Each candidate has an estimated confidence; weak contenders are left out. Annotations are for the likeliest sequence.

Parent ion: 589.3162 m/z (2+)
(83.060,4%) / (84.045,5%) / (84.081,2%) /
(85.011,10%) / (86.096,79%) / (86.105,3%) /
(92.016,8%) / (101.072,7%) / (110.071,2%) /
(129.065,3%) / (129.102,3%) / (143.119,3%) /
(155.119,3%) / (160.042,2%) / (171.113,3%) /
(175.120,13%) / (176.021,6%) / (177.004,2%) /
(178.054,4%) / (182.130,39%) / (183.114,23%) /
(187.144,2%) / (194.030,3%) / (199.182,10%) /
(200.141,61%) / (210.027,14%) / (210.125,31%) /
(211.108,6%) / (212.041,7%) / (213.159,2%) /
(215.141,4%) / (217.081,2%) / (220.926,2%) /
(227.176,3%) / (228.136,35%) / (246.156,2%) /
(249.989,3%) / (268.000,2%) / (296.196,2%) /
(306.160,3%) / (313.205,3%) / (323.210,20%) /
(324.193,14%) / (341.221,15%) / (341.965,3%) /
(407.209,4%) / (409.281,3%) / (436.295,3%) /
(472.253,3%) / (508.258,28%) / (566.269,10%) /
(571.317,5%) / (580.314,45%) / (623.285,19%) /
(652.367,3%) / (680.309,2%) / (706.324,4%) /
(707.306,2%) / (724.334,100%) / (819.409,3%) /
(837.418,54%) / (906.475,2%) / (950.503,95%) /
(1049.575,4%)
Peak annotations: {"y1": 175.120, "y2": 306.160, "y3": 407.209, "y4": 508.258, "y5": 623.285, "y6": 724.334, "y7": 837.418, "y8": 950.503, "y9": 1049.575, "b2": 228.136, "b3": 341.221, "y6-H2O": 706.324, "y6-NH3": 707.306, "y7-H2O": 819.409, "b2-H2O": 210.125, "b2-NH3": 211.108, "b3-H2O": 323.210, "b3-NH3": 324.193, "b4-H2O": 436.295, "b6-H2O": 652.367, "a1": 101.072, "a2": 200.141, "p-H2O^2": 580.314, "int IT-CO": 187.144, "int LI-CO": 199.182, "int VL": 213.159, "int IT": 215.141, "int TD": 217.081, "int LI": 227.176, "imm. Q-NH3": 84.045, "imm. L/I": 86.096}
Shortlist:
1. QVLITDTTMR (confidence 0.99)
Formula: C49H88N14O17S
Precursor error: +0.5 ppm
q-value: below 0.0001
Order not fixed by the main ion series: none

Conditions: Protein digestion was performed with trypsin. Source instrument: Q Exactive.